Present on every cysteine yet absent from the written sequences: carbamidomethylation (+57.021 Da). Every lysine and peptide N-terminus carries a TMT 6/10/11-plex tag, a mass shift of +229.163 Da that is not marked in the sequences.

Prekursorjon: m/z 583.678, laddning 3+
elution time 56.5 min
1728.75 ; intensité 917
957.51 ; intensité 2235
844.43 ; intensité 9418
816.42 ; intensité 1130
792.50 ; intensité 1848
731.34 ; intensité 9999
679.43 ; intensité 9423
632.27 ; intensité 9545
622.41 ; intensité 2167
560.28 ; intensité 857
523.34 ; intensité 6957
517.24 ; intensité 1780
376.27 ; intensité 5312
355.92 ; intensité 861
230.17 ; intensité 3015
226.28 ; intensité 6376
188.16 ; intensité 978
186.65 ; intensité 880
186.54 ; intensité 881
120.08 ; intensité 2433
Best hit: DGDDVIIIGVFK (confident)
Mods: only the fixed ones | Formula: C75[13C]8H135N15[15N]2O23 | Theoretical neutral mass: 1748.0126 Da | Intensity explained: 85% | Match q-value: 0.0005 | From protein: Protein disulfide-isomerase A4 (PDIA4, P13667) | Residues: 302-313 | Species: Homo sapiens | Precursor neutral mass: 1748.012 Da | Stretches of unproven order: D1-D3
Peak annotations:
1728.75 ; intensité 917 [?]
957.51 ; intensité 2235 [b7]
844.43 ; intensité 9418 [b6]
816.42 ; intensité 1130 [a6]
792.50 ; intensité 1848 [y5]
731.34 ; intensité 9999 [b5]
679.43 ; intensité 9423 [y4]
632.27 ; intensité 9545 [b4]
622.41 ; intensité 2167 [y3]
560.28 ; intensité 857 [?]
523.34 ; intensité 6957 [y2]
517.24 ; intensité 1780 [b3]
376.27 ; intensité 5312 [y1]
355.92 ; intensité 861 [?]
230.17 ; intensité 3015 [cleaved tag]
226.28 ; intensité 6376 [?]
188.16 ; intensité 978 [?]
186.65 ; intensité 880 [?]
186.54 ; intensité 881 [?]
120.08 ; intensité 2433 [immonium F]

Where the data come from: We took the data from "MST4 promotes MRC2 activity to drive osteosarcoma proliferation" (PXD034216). Sampled organism(s): Homo sapiens. Conditions of this sample: strain: SaOS-2; material: osteosarcoma cells; tmt mix: MST4 overexpression and empty vector control, three replicates each. The proteins were cleaved with trypsin. The fragmentation method was HCD, and the measurements were made on Orbitrap Fusion.